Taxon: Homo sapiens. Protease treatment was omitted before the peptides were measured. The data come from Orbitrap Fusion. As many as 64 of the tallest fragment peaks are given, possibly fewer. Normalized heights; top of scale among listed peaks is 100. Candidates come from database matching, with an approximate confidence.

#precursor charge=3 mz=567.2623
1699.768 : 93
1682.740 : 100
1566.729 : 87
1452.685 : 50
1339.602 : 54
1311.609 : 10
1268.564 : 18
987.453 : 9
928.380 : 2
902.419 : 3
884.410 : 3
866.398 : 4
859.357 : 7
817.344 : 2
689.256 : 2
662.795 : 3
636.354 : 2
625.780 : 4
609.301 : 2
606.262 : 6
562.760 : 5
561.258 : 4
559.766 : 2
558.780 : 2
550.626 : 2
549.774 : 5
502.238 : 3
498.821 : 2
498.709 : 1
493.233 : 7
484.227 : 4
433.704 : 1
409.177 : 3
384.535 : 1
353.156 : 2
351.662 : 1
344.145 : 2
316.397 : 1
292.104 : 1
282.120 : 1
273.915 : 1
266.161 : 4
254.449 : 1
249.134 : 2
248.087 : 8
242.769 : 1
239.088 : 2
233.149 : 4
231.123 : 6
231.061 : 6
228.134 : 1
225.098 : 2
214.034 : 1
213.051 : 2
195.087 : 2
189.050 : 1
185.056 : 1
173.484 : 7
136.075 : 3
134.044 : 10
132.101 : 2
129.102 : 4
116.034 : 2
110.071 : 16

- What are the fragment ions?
  - 134.044: y1
- 248.087: y2
- 266.161: b2
- 351.662: b6²⁺
- 817.344: b7
- 409.177: b7²⁺
- 987.453: b9
- 562.760: b10²⁺
- 1268.564: b12
- 1339.602: b13
- 1452.685: b14
- 1566.729: b15
- 116.034: y1-H2O
- 231.061: y2-NH3
- 344.145: y3-NH3
- 866.398: y9-NH3
- 433.704: y9-NH3²⁺
- 249.134: b2-NH3
- 625.780: b12-H2O²⁺
- 1311.609: a13
- 561.258: prec-H2O³⁺
- 1699.768: prec
- 195.087: int. HG
- 225.098: int. HS
- 228.134: int. LN
- 282.120: int. HGS
- 353.156: int. HSGA
- 110.071: imm H
- 136.075: imm Y

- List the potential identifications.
  KHGSYEDAVHSGALND - 0.99

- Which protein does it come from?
  T-complex protein 1 subunit alpha (TCP1, P17987), residues 541 to 556.

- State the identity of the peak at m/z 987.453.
  The peak at m/z 987.453 comes from b9, that is, the first 9 residues (KHGSYEDAV), charge 1+.